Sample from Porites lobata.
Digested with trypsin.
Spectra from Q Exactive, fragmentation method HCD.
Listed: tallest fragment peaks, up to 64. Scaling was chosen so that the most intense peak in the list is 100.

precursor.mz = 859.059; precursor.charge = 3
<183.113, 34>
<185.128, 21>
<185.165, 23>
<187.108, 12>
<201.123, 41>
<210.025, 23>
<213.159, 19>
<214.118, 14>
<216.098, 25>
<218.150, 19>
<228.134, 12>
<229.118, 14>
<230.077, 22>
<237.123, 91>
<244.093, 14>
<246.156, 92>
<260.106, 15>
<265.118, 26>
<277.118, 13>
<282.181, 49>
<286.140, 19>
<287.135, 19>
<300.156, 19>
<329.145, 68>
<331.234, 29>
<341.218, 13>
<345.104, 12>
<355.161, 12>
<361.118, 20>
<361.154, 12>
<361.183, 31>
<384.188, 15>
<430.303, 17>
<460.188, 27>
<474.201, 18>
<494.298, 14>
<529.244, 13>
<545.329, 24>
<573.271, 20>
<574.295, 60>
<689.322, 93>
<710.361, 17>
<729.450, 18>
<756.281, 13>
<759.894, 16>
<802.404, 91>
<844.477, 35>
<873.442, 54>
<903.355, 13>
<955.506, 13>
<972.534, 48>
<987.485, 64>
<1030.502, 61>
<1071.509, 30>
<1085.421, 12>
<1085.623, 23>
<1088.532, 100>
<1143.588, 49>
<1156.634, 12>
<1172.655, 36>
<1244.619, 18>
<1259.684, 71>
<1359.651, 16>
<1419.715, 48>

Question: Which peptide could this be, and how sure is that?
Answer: TYNDDFFEALDGVTNALDNVDAR [0.99]

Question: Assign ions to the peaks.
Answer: 185.128 -> internal-AL; 214.118 -> internal-NV; 216.098 -> internal-TN; 229.118 -> internal-LD; 230.077 -> internal-ND; 237.123 -> a2; 246.156 -> y2; 265.118 -> b2; 277.118 -> internal-FE; 286.140 -> internal-LDG; 287.135 -> internal-TNA; 300.156 -> internal-ALD; 329.145 -> internal-DNV; 345.104 -> internal-NDD; 361.154 -> b3-18; 361.183 -> y3; 574.295 -> y5; 689.322 -> y6; 756.281 -> b6; 802.404 -> y7; 873.442 -> y8; 903.355 -> b7; 987.485 -> y9; 1071.509 -> y10-17; 1085.421 -> b9-18; 1088.532 -> y10; 1244.619 -> y12; 1359.651 -> y13
Likely co-fragmented peptide: VTVC(cam)SSLQDALDVLAK, charge 2, m/z 859.95; its peaks: 201.123 -> b2; 218.150 -> y2; 331.234 -> y3; 430.303 -> y4; 545.329 -> y5; 729.450 -> y7; 844.477 -> y8; 972.534 -> y9; 1085.623 -> y10; 1172.655 -> y11; 1259.684 -> y12; 1419.715 -> y13